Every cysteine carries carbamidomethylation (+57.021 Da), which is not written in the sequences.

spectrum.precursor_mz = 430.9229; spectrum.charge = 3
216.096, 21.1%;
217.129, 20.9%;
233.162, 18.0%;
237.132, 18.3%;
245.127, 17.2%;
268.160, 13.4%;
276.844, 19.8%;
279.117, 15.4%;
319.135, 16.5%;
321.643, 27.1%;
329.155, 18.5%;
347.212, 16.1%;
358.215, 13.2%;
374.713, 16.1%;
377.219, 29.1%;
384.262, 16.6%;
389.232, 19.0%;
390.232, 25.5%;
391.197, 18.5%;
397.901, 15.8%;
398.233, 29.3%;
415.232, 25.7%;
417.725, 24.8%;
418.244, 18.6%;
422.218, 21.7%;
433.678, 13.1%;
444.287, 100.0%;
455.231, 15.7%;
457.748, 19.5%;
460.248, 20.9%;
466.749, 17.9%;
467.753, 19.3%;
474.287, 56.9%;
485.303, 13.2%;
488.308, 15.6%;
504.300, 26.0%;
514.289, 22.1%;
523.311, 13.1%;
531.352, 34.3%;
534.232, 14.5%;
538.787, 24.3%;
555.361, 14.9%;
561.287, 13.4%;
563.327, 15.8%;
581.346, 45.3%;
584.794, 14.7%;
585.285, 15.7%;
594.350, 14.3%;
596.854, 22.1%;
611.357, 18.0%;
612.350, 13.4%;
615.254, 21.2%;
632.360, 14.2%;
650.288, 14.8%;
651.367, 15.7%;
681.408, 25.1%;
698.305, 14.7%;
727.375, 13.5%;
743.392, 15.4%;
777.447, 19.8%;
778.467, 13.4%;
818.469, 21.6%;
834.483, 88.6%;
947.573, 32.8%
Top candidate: VPFIGPVHPSIK
Confidence: 99%
PTMs: none | Formula: C63H99N15O14 | Mass error: -2.1 ppm | Share of listed intensity explained: 32% | Backbone bonds with an ion: 7 of 11 | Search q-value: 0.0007 | Protein match: ATP-dependent RNA helicase SrmB (NEF87_000481, A0ABY6HL95) | Protein's organism: Candidatus Lokiarchaeum | Neutral mass: 1289.747 Da | Residues whose order the peaks leave open: P2-F3, P9-K12
Fragment annotation:
ion	m/z
int. PFI	358.215
y7++	389.232
y11+++	397.901
b8-H2O++	415.232
y4	444.287
y9++	474.287
y5-H2O	563.327
y5	581.346
b6	611.357
y7	777.447
y8	834.483
y9	947.573

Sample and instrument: The sample material stems from Candidatus Lokiarchaeum ossiferum. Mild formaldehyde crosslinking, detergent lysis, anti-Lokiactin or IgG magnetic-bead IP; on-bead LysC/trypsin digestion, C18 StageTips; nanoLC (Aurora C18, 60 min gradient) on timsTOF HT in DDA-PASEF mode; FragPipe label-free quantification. Recorded for this sample: material: formaldehyde-crosslinked cell lysate; treatment: anti-Lokiactin antibody pull-down; extract: immunoprecipitation, on-bead digest. The protein sample was treated with trypsin for digestion. Data were collected on timsTOF HT.